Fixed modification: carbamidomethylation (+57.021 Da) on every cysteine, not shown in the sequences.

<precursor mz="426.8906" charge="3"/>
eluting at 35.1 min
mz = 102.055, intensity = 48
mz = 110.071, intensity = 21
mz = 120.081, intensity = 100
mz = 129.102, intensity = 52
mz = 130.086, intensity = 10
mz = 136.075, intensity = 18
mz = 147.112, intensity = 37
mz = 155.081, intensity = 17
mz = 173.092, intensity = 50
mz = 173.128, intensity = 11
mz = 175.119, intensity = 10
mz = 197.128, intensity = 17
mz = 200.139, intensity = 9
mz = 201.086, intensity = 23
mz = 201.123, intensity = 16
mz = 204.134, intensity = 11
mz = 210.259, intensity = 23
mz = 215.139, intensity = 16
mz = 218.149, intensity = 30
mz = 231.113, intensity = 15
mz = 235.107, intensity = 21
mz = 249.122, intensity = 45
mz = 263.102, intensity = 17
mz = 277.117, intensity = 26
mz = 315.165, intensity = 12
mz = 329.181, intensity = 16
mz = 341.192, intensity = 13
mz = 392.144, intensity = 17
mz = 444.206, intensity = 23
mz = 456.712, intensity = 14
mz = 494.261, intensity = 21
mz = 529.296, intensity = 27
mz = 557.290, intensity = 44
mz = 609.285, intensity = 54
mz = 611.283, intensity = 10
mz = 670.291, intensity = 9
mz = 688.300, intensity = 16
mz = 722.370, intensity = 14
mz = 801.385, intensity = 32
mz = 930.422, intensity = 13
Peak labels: y1 147.112 | y2 218.149 | y4 494.261 | y5 609.285 | y6 722.370 | b2 200.139 | b3 315.165 | b4 444.206 | b5 557.290 | y1-H2O 129.102 | y1-NH3 130.086 | y2-NH3 201.123 | y3-H2O 329.181 | a5 529.296 | int. DFE 392.144 | E immonium 102.055 | F immonium 120.081
Proposed sequence: KADEIIDFEAK 99%
PTMs: none; Formula: C57H91N13O20; Precursor mass error: -0.3 ppm; Explained intensity: 54%; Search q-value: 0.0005; Protein: Endothelin-converting enzyme 1-like (LOC116300271, A0A6P8IE76); Precursor neutral mass: 1277.650 Da

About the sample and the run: Taxon: Actinia fragacea. The sample: extract: SDT buffer protein extract, trypsin digest. Digested with trypsin. Note that the data were acquired on Q Exactive HF with HCD fragmentation.